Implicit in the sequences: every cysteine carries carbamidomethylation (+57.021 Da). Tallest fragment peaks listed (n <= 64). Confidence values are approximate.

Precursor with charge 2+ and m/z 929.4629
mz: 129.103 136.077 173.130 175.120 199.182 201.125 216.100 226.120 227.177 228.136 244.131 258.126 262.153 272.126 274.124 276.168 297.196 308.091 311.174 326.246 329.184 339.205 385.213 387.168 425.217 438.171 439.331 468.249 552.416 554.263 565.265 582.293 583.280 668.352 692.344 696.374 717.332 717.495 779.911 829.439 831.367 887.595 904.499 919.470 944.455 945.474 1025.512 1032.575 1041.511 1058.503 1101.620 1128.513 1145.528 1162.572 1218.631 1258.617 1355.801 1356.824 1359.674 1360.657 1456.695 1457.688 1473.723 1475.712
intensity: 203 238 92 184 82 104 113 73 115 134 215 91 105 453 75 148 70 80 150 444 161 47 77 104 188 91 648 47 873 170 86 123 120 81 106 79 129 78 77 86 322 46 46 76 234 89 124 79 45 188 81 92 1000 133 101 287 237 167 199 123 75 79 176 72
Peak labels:
m/z 175.120: y1 +R
m/z 262.153: y2 +S
m/z 425.217: y3 +Y
m/z 554.263: y4 +E
m/z 717.332: y5 +Y
m/z 831.367: y6 +N
m/z 944.455: y7 +L
m/z 1058.503: y8 +N
m/z 1145.528: y9 +S
m/z 1258.617: y10 +I
m/z 1359.674: y11 +T
m/z 1473.723: y12 +N
m/z 272.126: b3 +N[Deamidated]GV
m/z 385.213: b4 +L
m/z 1128.513: y9-17
m/z 1456.695: y12-17
m/z 582.293: b6-18
m/z 583.280: b6-17
m/z 696.374: b7-17
m/z 244.131: a3
m/z 173.130: internal IS-28
m/z 201.125: internal IS
m/z 216.100: internal NT
m/z 228.136: internal LN
m/z 311.174: internal LNT-18
m/z 329.184: internal LNT
m/z 136.077: imm Y
m/z 1457.688: y12-17 isotope
Candidate: N[Deamidated]GVLNTISNLNYEYSR - high
Modified residues: deamidation on N1
Theoretical neutral mass: 1856.8905 Da
Cleavages seen: 13 of 15
Residues whose order the peaks leave open: N1-V3

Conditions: Organisms in this study: Ixodes scapularis and Oryctolagus cuniculus. Recorded for this sample: extract: urea protein extract, trypsin digest. The digesting enzyme was trypsin. Mass spectrometer used: Q Exactive HF.